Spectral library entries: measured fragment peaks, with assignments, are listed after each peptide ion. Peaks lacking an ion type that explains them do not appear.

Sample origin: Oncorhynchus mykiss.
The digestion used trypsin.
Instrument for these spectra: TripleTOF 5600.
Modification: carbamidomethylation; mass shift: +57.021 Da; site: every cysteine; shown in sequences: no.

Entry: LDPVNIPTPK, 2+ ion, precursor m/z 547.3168
<201.121, 21.0> a2|<229.118, 16.3> b2|<244.164, 34.6> y2|<311.173, 27.8> PVN internal|<424.255, 53.8> y4-H2O
<426.234, 8.5> NIPT internal|<442.266, 45.4> y4|<555.348, 16.6> y5|<669.393, 87.3> y6|<768.470, 38.5> y7
<833.449, 10.9> b8-NH3|<865.511, 100.0> y8
Certainty: very high, 99%